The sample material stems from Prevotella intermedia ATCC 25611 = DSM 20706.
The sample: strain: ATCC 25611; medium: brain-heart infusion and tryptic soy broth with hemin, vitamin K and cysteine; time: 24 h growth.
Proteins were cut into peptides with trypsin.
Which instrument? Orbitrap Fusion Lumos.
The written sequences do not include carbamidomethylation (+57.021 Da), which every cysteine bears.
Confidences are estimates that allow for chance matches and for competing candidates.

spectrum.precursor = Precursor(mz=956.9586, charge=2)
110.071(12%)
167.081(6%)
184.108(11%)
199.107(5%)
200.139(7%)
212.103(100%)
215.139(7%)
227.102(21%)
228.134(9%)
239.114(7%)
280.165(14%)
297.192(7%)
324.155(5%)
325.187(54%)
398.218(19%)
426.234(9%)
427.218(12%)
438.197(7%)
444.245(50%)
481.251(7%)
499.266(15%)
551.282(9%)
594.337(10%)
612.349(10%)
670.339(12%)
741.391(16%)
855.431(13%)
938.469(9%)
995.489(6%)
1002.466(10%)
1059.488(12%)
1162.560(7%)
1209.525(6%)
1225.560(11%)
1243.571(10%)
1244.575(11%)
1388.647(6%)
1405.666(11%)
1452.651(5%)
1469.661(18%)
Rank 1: FLHTLENM(+15.99)GPSPEPNLT
Certainty: 99%
Theoretical neutral mass: 1911.9037 Da
Error: -0.5 ppm
Cleavages seen: 9 of 16
Peak annotations:
Imm-H	110.071
internal PN-CO	184.108
internal PE-CO	199.107
internal NL-CO	200.139
internal PN	212.103
y2-H2O+	215.139
internal PE	227.102
internal NL	228.134
internal HT	239.114
internal PEP	324.155
internal PNL	325.187
b3+	398.218
y4-H2O+	426.234
y4-NH3+	427.218
internal PEPN	438.197
y4+	444.245
b4-H2O+	481.251
b4+	499.266
internal PEPNL	551.282
b5-H2O+	594.337
b5+	612.349
y6+	670.339
b6+	741.391
b7+	855.431
b8-CH4SO+	938.469
b9-CH4SO+	995.489
b8+	1002.466
b9+	1059.488
b11-H2O+	1225.560
b11+	1243.571
b11+ M+1	1244.575
b13-CH4SO+	1405.666
b13-NH3+	1452.651
b13+	1469.661